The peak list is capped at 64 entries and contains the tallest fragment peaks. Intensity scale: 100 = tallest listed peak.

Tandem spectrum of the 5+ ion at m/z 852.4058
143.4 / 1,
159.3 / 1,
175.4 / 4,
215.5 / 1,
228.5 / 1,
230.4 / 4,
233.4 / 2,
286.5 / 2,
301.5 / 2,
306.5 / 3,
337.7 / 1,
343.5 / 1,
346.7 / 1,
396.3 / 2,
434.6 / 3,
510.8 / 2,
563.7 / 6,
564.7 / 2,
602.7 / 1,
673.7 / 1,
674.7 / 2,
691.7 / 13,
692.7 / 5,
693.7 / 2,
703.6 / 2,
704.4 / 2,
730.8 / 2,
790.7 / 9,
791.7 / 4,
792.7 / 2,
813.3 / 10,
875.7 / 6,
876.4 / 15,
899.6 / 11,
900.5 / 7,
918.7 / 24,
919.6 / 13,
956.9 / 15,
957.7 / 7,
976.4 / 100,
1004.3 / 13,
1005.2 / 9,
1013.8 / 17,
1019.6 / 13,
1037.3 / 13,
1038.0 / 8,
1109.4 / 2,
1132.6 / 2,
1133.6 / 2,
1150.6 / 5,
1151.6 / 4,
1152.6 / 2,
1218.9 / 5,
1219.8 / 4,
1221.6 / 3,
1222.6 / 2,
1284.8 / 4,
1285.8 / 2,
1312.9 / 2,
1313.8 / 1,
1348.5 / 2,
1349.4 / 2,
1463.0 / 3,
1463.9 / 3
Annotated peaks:
* 175.4 = y1
* 306.5 = y2
* 434.6 = y3
* 563.7 = y4
* 564.7 = y4 13C
* 691.7 = y5
* 692.7 = y5 13C
* 790.7 = y6
* 791.7 = y6 13C
* 918.7 = y8
* 919.6 = y8 13C
* 956.9 = b27^3
* 1013.8 = b9
* 1019.6 = y9
* 1037.3 = b30^3
* 1150.6 = y10
* 1151.6 = y10 13C
* 1218.9 = b22^2
* 1221.6 = y11
* 1222.6 = y11 13C
* 1463.0 = b28^2
Match: IDRTMIGEPMNFVHLTHIGSGEMGAGDGLAMTGAVQEQMR (near certain, 98%)
Modified residues: none
Theoretical neutral mass: 4256.9898 Da
Precursor mass error: +0.7 ppm
Bond coverage: 14 of 39
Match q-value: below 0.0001
Protein: CDC42 small effector protein 1 (CDC42SE1, Q9NRR8)

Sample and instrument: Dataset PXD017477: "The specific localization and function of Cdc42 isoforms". Source organism: Homo sapiens. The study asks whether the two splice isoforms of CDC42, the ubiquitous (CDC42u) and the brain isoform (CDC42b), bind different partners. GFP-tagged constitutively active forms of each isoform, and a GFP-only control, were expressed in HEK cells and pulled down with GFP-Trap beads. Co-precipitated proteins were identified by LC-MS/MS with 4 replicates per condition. The digesting enzyme was trypsin. MS2 spectra: HCD, acquired on Orbitrap Fusion. Fragments were measured at unit resolution, so match them within 0.5 m/z.